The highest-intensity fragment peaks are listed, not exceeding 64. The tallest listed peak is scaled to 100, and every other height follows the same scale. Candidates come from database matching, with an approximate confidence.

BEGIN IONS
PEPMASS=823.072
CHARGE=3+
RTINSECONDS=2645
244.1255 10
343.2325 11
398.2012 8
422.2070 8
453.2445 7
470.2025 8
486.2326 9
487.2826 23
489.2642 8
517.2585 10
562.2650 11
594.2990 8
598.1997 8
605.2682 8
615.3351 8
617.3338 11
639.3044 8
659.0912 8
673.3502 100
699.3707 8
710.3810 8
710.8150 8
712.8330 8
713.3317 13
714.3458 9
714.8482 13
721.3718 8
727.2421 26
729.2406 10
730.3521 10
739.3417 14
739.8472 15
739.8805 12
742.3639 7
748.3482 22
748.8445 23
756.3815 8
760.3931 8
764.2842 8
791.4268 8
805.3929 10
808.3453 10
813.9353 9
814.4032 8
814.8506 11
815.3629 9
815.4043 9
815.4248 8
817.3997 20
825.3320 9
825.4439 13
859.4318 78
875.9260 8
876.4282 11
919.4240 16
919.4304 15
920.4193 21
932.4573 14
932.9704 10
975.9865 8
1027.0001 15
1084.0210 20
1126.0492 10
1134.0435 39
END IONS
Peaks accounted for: 343.2325 = y3 +PVK, 487.2826 = y5 +GS, 673.3502 = y7 +GE, 859.4318 = y8 +W, 875.9260 = y16 2+, 932.4573 = y17 2+ +L, 975.9865 = y18 2+ +S, 1134.0435 = y21 2+ +TNT, 517.2585 = b5, 712.8330 = b13 2+, 748.3482 = b14 2+ +A, 398.2012 = b4-H2O, 699.3707 = b7-H2O, 756.3815 = b8-H2O, 639.3044 = b12-H2O 2+, 739.3417 = b14-H2O 2+, 739.8472 = b14-NH3 2+, 489.2642 = a5, 817.3997 = parent-NH3 3+, 486.2326 = internal LWGE, 713.3317 = b13 2+ M+1, 748.8445 = b14 2+ M+1, 876.4282 = y16 2+ M+1
Leading candidate: TVTNTSLGDKDYEALWGEGSPVK
Est. probability: 90%
Modified residues: none
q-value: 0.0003
Stretches of unproven order: T1-V2, T3-T5, G8-E13, G17-E18, G19-S20, P21-K23

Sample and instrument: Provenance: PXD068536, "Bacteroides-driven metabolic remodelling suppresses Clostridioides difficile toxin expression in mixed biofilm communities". The origin of the sample is Phocaeicola dorei CL02T00C15. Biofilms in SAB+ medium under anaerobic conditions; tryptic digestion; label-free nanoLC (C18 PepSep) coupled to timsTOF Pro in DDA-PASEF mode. Experimental condition: strain: CL02T00C15; medium: SAB+ broth. The peptides result from digestion with trypsin. Source instrument: timsTOF Pro.